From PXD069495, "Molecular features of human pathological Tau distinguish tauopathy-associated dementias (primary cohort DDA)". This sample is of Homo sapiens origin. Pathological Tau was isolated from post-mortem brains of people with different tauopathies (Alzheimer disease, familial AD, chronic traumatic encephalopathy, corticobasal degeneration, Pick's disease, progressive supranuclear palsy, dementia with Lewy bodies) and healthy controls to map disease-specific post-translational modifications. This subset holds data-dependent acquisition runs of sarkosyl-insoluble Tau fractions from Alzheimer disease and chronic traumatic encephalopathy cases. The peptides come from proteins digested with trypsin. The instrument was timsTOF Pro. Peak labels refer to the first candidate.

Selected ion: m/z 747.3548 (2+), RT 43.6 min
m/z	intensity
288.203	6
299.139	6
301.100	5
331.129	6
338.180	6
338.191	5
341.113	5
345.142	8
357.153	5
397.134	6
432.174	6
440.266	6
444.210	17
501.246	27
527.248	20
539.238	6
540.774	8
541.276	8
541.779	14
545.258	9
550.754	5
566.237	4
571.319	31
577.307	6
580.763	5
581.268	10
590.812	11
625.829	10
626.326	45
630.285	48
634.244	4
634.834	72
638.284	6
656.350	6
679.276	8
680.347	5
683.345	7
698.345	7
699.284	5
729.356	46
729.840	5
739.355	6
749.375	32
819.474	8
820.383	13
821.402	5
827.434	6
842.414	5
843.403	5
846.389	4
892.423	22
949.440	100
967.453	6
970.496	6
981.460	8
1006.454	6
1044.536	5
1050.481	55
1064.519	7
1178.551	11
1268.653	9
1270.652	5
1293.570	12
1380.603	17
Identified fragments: 949.440 is y7+ | 1050.481 is y8+ | 630.285 is y4+ | 729.356 is y5+ | 501.246 is y3+ | 892.423 is y6+ | 527.248 is b5-H2O+ | 444.210 is b4+ | 1380.603 is y11+ | 1293.570 is y10+ | 1178.551 is y9+ | 581.268 is y9-NH3++ | 545.258 is b5+ | 345.142 is internal DQT | 638.284 is y10-H2O++ | 338.180 is y2+ | 432.174 is internal SDQT | 580.763 is y9-H2O++ | 846.389 is b8-H2O+
Suggested sequence: LSDQTGYVEYYR (very high, 99%)
Modified residues: none; Elemental formula: C67H96N16O23; Calculated monoisotopic mass: 1492.6834 Da; Precursor error: +7.8 ppm; Bond coverage: 10 of 11; Source protein: Protein tweety homolog 2 (TTYH2, Q9BSA4); Neutral mass: 1492.695 Da